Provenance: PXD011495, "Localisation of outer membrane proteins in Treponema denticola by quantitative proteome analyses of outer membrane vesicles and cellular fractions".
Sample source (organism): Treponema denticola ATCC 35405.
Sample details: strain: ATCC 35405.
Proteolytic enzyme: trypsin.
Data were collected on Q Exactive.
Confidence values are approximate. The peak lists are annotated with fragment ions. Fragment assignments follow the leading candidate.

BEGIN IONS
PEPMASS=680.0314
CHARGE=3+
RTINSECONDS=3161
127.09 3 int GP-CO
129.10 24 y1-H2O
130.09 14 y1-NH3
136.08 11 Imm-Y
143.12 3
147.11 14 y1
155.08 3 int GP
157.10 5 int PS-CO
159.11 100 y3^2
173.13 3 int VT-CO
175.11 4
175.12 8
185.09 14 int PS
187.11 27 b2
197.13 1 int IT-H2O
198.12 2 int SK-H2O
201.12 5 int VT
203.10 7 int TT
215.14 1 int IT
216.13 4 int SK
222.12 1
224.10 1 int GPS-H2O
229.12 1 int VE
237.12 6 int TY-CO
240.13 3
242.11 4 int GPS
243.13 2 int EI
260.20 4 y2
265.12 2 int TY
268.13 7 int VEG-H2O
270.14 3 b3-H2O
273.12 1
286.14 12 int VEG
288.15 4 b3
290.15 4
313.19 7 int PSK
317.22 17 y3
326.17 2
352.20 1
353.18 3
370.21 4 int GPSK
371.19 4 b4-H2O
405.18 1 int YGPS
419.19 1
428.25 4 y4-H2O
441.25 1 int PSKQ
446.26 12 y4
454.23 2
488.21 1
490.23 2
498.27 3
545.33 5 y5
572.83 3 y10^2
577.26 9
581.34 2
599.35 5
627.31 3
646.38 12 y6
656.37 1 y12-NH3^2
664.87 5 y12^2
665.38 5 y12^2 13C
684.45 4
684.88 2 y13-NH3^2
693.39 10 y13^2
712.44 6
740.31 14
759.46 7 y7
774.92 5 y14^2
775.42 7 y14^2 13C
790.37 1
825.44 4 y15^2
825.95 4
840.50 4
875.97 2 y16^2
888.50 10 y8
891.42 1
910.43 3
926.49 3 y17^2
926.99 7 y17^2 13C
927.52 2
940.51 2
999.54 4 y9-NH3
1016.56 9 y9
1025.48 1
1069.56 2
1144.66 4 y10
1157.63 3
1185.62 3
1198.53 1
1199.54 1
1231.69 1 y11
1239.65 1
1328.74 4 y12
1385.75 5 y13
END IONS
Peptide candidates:
- SVTTTYGPSKQEITVEGLK (near certain, 99%)
Mods: none | Molecular formula: C89H148N22O32 | Theoretical neutral mass: 2037.0630 Da | Error: +4.6 ppm | Organism: Treponema denticola | Measured neutral mass: 2037.072 Da | Order taken from the database: S1-V2
Probably mixed in: IRELSIQSSNGIYSAEDR [z=3] - y1 175.12, y2 290.15, y3 419.19, y4 490.23, y5 577.26, b5 599.35, b6 712.44, b7 840.50, y8 910.43, b8 927.52, b11 1185.62, y11 1198.53